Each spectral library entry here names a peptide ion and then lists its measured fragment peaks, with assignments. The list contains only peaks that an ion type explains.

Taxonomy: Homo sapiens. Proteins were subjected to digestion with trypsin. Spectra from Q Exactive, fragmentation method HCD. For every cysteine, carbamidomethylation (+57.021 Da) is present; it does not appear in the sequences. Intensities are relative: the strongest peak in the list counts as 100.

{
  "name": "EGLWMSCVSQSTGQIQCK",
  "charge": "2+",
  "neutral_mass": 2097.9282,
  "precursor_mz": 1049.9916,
  "mz_values": [159.094,300.161,307.147,417.195,418.183,435.206,458.243,468.228,486.236,548.291,599.274,617.281,676.336,686.310,733.372,834.415,921.458,1136.550,1235.630,1395.662,1482.668,1613.704],
  "intensity_values": [74,41,38,26,25,28,18,33,32,35,13,15,12,18,34,34,52,100,40,37,95,46],
  "ion": ["imm W","b_3+","y_2+","y_3-H2O+","y_3-NH3+","y_3+","a_4+","b_4-H2O+","b_4+","y_4+","b_5-H2O+","b_5+","y_5+","b_6-H2O+","y_6+","y_7+","y_8+","y_10+","y_11+","y_12+","y_13+","y_14+"]
}
Estimated confidence: very strong, 99%

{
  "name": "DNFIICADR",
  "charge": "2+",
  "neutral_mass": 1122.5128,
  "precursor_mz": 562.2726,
  "mz_values": [86.097,120.082,175.120,230.079,377.153,634.305,747.387,894.457],
  "intensity_values": [100,31,13,41,11,39,20,8],
  "ion": ["imm L/I","imm F","y_1+","b_2+","b_3+","y_5+","y_6+","y_7+"]
}
Estimated confidence: very strong, 99%

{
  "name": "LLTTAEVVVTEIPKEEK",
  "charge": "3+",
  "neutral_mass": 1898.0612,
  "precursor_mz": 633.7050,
  "mz_values": [147.114,199.183,201.126,226.159,227.178,276.158,401.207,403.187,484.243,611.330,630.352,743.432,836.944,872.470,973.532,1072.593,1171.675,1270.727,1271.723],
  "intensity_values": [24,100,19,12,43,12,12,20,16,14,79,23,13,19,58,60,41,12,12],
  "ion": ["y_1+","a_2+","int(VT)","int(PK)","b_2+","y_2+","int(TAEV)","int(TTAE)","int(PKEE)","b_6-H2O+","y_5+","y_6+","y_15++","y_7+","y_8+","y_9+","y_10+","y_11+","y_11+ M+1"]
}
Estimated confidence: very strong, 99%

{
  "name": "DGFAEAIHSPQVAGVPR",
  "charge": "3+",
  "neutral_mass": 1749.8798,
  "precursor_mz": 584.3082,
  "mz_values": [169.135,171.114,175.121,197.130,255.148,272.126,320.126,322.191,428.269,499.306,515.286,524.302,598.365,671.866,680.870,707.382,716.403,823.493,910.525,1047.581],
  "intensity_values": [23,22,38,21,18,25,54,82,47,70,28,39,32,21,28,19,55,100,75,32],
  "ion": ["int(VP-CO)","int(VA)","y_1+","int(VP)","y_2-NH3+","int(AEA)","b_3+","int(AIH)","y_4+","y_5+","y_10-H2O++","y_10++","y_6+","y_13-H2O++","y_13++","y_14-H2O++","y_14++","y_8+","y_9+","y_10+"]
}
Estimated confidence: very strong, 99%